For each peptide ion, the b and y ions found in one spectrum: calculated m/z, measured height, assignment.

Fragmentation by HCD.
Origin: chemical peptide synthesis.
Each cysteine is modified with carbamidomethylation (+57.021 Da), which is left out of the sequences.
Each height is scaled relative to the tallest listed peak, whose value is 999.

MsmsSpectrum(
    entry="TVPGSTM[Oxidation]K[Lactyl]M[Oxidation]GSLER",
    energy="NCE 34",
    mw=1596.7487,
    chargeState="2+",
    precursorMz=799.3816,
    peak_list=[(175.119, 999, "y1"), (201.123, 199, "b2"), (298.176, 39, "b3"), (355.198, 98, "b4"), (417.246, 43, "y3"), (442.230, 49, "b5"), (908.451, 37, "y7"), (1055.486, 78, "y8")]
)

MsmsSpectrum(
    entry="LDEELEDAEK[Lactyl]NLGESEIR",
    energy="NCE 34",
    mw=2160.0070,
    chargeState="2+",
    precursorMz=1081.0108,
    peak_list=[(175.119, 922, "y1"), (229.118, 600, "b2"), (288.203, 837, "y2"), (358.161, 379, "b3"), (417.246, 300, "y3"), (487.203, 510, "b4"), (504.278, 528, "y4"), (690.342, 972, "y6"), (803.426, 623, "y7"), (917.469, 759, "y8"), (1117.585, 999, "y9"), (1246.627, 990, "y10"), (1317.664, 695, "y11"), (1432.691, 912, "y12"), (1561.734, 870, "y13"), (1674.818, 272, "y14")]
)

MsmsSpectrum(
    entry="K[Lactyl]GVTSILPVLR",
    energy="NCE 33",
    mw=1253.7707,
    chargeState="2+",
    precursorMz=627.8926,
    peak_list=[(175.119, 161, "y1"), (258.145, 433, "b2"), (288.203, 27, "y2"), (357.213, 563, "b3"), (387.271, 13, "y3"), (458.261, 67, "b4"), (484.324, 396, "y4"), (545.293, 13, "b5"), (597.408, 295, "y5"), (658.377, 13, "b6"), (710.492, 219, "y6"), (771.461, 9, "b7"), (797.524, 552, "y7"), (898.572, 999, "y8"), (997.640, 274, "y9"), (1054.662, 378, "y10")]
)

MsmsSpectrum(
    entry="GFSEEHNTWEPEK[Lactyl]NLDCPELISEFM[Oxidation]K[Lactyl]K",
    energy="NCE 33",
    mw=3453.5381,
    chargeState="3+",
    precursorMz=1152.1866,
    peak_list=[(147.113, 101, "y1"), (347.229, 285, "y2"), (494.264, 183, "y3"), (641.333, 276, "y4"), (687.273, 173, "b6"), (770.375, 275, "y5"), (801.316, 195, "b7"), (857.407, 875, "y6"), (902.364, 133, "b8"), (970.491, 351, "y7"), (1083.575, 162, "y8"), (1088.443, 336, "b9"), (1212.618, 119, "y9"), (1217.486, 999, "b10"), (1309.671, 476, "y10"), (1443.581, 115, "b12")]
)

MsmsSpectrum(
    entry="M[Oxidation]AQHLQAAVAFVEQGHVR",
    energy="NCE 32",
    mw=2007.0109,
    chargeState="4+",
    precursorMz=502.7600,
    peak_list=[(175.119, 809, "y1"), (219.080, 42, "b2"), (234.638, 23, "y4 2+"), (274.187, 222, "y2"), (298.667, 51, "y5 2+"), (347.138, 110, "b3"), (348.186, 69, "y9 3+"), (363.188, 319, "y6 2+"), (398.692, 268, "b7 2+"), (412.722, 247, "y7 2+"), (434.211, 515, "b8 2+"), (468.268, 627, "y4"), (483.745, 225, "b9 2+"), (486.257, 327, "y8 2+"), (519.263, 162, "b10 2+"), (521.775, 316, "y9 2+"), (571.309, 27, "y10 2+"), (596.326, 590, "y5"), (597.281, 20, "b5"), (725.369, 999, "y6"), (796.377, 118, "b7"), (824.437, 368, "y7"), (831.447, 14, "y15 2+"), (867.414, 236, "b8"), (966.483, 33, "b9"), (971.506, 80, "y8"), (1037.520, 112, "b10"), (1042.543, 13, "y9"), (1141.611, 21, "y10"), (1212.648, 56, "y11")]
)